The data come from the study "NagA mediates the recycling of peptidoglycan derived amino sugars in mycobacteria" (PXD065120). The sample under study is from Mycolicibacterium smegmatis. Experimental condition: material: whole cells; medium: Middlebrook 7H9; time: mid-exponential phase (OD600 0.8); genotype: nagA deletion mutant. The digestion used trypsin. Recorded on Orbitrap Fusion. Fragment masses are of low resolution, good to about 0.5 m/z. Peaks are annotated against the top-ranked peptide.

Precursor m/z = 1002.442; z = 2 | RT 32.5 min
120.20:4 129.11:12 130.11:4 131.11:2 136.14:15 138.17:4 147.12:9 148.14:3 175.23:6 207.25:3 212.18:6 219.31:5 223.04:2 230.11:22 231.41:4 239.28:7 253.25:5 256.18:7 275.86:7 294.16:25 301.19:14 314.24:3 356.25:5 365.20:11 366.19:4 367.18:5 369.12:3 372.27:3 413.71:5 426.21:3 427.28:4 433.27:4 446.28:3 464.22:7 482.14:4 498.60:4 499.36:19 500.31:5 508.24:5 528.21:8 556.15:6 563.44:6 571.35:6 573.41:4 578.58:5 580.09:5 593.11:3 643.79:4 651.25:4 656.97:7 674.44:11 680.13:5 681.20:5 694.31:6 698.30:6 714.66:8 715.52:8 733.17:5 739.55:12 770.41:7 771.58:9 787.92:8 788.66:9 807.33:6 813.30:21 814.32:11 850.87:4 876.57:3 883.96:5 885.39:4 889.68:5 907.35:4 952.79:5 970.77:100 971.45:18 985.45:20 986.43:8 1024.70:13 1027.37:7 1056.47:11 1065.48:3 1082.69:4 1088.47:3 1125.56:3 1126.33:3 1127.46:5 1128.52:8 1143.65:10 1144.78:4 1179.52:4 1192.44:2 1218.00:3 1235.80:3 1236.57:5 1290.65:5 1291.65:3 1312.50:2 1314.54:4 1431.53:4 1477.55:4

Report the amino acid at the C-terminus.
The residue is lysine (K).

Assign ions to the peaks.
147.12	y1 +K
294.16	y2 +M[Oxidation]
365.20	y3 +A
528.21	y4 +Y
256.18	b2 +VR
499.36	b4 +QD
698.30	b7 +AGA
813.30	b8 +D
985.45	b10 +GD
1056.47	b11 +A
1143.65	b12 +S
1290.65	b13 +F
674.44	b14++ +G
129.11	y1-H2O
239.28	b2-NH3
367.18	b3-NH3
1125.56	b12-H2O
356.25	a3
120.20	imm(F)
136.14	imm(Y)
500.31	b4 isotope
814.32	b8 isotope
986.43	b10 isotope
1144.78	b12 isotope
1291.65	b13 isotope

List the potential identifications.
VRQDAGADGDASFGEYAM[Oxidation]K
P(correct): 0.99
Next best: none

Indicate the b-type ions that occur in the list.
b2, b4, b7, b8, b10, b11, b12, b13 and b14.